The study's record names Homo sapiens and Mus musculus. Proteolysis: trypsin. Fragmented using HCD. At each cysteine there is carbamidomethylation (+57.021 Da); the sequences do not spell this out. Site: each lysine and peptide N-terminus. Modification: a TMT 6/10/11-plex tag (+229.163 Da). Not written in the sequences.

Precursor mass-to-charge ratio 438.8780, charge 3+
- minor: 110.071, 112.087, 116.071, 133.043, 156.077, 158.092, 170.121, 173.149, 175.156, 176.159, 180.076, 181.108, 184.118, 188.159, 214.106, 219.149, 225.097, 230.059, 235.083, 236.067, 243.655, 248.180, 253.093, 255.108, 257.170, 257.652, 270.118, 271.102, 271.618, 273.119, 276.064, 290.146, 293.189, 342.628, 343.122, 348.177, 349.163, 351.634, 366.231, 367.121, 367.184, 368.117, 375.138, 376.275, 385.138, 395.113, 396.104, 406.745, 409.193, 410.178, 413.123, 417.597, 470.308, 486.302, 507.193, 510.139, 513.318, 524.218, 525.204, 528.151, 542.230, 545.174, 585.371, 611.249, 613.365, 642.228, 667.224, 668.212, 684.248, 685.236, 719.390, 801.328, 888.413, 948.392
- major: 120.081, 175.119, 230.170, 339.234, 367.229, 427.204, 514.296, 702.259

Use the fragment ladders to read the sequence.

Given a precursor m/z of 438.8780 and a charge of 3+, the neutral mass equals 1313.612 Da.

In the y series, reading runs from the C-terminus and begins at water plus a proton (19.018):
y1 175.119: +156.101 = R
y2 290.146: +115.027 = D
y3 427.204: +137.058 = H
y4 542.230: +115.026 = D
y5 702.259: +160.029 = C(+57.02)
y6 801.328: +99.069 = V
y7 948.392: +147.064 = F
From the last y ion up to MH+: 366.23 = H with the terminal +229.16

From the N-terminus, the b series, with one proton (1.007) as its origin:
b1 367.229: +366.222 = H with the terminal +229.16
b2 514.296: +147.067 = F
b3 613.365: +99.069 = V

Match = HFVCDHDR, mass (calc.) = 1313.614 Da.

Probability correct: 0.99
Marked peaks: 110.071 Imm-H; 112.087 Imm-R-NH3; 120.081 Imm-F; 133.043 Imm-C(cam); 158.092 y1-NH3; 175.119 y1; 184.118 b1++; 214.106 y3++; 225.097 int(DH-CO); 230.170 tag ion; 253.093 int(DH); 257.652 b2++; 271.618 y4++; 273.119 y2-NH3; 276.064 int(CD); 290.146 y2; 339.234 a1; 342.628 y5-H2O++; 343.122 y5-NH3++; 351.634 y5++; 367.229 b1; 368.117 int(DHD); 409.193 y3-H2O; 410.178 y3-NH3; 413.123 int(CDH); 427.204 y3; 486.302 a2; 514.296 b2; 524.218 y4-H2O; 525.204 y4-NH3; 528.151 int(CDHD); 542.230 y4; 585.371 a3; 613.365 b3; 684.248 y5-H2O; 685.236 y5-NH3; 702.259 y5; 801.328 y6; 948.392 y7